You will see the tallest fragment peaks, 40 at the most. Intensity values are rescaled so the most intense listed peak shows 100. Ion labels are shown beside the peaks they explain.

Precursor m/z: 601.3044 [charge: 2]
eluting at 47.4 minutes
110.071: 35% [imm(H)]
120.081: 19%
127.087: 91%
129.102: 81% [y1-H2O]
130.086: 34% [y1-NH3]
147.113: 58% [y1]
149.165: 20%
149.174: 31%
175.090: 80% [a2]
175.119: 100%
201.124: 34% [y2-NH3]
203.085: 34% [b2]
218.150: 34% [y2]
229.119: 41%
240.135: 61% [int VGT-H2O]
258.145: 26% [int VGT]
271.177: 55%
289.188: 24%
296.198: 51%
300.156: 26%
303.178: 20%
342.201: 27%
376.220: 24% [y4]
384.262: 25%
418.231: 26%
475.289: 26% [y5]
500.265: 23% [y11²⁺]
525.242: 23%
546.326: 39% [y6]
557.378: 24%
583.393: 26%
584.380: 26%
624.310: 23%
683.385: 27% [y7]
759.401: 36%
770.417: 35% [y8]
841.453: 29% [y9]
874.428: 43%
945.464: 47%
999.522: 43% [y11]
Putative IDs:
1. AMGTASHAVGTAK: confident, 99%
Modified residues: none; Elemental formula: C49H84N16O17S; Calculated monoisotopic mass: 1200.5921 Da; Bonds covered: 9 of 12; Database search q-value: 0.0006; Cleavage: one end was not made by the enzyme; Order not fixed by the main ion series: A1-M2, G3-T4, G10-T11

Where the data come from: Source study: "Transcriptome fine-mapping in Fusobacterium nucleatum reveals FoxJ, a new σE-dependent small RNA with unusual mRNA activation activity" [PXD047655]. Sample: Fusobacterium nucleatum subsp. nucleatum ATCC 23726. The sample: strain: ATCC 23726; material: cells; genome: NZ_CP028109.1. The protease here was trypsin. Tandem mass spectra were obtained on Orbitrap Fusion by means of HCD fragmentation.